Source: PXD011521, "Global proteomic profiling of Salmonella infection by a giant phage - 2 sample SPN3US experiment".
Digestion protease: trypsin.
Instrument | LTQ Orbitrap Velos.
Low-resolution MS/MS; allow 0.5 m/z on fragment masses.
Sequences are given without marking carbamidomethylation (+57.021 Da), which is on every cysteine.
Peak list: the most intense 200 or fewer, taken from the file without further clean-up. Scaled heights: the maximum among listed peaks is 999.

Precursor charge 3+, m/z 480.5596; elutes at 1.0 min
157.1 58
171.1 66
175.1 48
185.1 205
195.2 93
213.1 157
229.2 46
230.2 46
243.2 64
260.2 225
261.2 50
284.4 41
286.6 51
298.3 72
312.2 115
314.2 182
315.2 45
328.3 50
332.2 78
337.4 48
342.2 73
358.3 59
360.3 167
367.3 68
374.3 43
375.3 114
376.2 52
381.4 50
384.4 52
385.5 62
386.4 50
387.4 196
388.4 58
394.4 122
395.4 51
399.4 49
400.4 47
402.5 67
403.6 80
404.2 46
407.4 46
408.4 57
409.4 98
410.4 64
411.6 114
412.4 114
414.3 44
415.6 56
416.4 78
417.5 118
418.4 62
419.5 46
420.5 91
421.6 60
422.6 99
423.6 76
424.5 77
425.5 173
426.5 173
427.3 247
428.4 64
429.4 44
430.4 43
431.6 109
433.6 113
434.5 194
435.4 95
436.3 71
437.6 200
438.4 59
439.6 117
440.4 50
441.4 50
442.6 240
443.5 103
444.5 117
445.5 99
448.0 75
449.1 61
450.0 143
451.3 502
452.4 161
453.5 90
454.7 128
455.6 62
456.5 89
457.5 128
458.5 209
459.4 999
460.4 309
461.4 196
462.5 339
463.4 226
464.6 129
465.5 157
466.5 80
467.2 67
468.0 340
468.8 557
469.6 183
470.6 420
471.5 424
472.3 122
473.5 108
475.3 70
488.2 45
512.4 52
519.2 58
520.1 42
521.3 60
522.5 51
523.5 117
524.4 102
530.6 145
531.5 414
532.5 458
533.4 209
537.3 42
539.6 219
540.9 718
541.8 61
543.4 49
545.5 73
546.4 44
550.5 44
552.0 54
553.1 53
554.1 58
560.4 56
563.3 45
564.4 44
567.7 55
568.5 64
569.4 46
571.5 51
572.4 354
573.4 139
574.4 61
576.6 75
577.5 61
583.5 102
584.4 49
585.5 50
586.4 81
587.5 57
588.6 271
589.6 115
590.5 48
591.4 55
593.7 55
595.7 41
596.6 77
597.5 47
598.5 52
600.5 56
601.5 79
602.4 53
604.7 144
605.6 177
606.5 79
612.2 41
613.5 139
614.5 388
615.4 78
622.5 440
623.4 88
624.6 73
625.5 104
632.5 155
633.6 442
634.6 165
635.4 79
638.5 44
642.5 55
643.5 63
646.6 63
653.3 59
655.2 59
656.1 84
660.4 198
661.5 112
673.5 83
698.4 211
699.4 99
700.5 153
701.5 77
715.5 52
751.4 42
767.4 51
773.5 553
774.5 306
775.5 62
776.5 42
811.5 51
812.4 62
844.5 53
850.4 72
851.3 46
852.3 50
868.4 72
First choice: [+42.0106]-EGFYNNTIFHR
Assignment confidence: 80%
Could also be: n/a
Matched peaks: 229.2 -> b2 | 312.2 -> y2 | 394.4 -> y6²⁺ | 451.3 -> y7²⁺ | 459.4 -> y3 | 460.4 -> y3+i | 572.4 -> y4 | 573.4 -> y4+i | 633.6 -> b10²⁺ | 653.3 -> b5 | 673.5 -> y5 | 767.4 -> b6 | 868.4 -> b7